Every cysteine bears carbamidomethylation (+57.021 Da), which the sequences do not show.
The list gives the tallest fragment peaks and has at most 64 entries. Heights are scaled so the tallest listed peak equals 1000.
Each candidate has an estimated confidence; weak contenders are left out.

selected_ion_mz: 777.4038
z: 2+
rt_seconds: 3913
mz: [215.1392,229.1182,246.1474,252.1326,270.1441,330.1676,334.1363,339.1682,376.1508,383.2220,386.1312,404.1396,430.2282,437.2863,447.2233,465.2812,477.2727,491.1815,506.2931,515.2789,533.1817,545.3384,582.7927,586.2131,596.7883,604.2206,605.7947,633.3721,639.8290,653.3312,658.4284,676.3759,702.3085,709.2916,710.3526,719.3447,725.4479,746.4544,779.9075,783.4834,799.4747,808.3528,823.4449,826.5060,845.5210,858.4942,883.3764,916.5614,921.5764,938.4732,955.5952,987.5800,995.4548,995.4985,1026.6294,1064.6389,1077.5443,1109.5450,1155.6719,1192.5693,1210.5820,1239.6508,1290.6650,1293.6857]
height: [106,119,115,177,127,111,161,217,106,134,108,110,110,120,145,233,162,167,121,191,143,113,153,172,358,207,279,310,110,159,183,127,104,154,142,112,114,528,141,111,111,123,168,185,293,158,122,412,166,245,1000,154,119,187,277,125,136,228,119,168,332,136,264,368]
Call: LM[+15.9949]DDFAVLRPTIF (prob. 99%)
Modifications: oxidation on M2
Precursor mass error: -1.9 ppm
Bond coverage: 8 of 12
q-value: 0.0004
Neutral mass: 1552.793 Da
Specificity: one end was not made by the enzyme
Order not shown by the fragments: L1-M2, P10-F13
Peak identities:
| m/z | ion |
|---|---|
| 477.27 | y4 |
| 633.37 | y5 +R |
| 746.45 | y6 +L |
| 845.52 | y7 +V |
| 916.56 | y8 +A |
| 1293.69 | y11 +DDF |
| 376.15 | b3 +LM[+15.9949]D |
| 491.18 | b4 +D |
| 709.29 | b6 +FA |
| 808.35 | b7 +V |
| 1077.54 | b9 +LR |

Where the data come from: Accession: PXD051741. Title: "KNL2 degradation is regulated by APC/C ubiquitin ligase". The sample under study is from Arabidopsis thaliana. Conditions of this sample: extract: IgG bead affinity purification, in-gel tryptic digest. The peptides result from digestion with trypsin. Instrument used: maXis.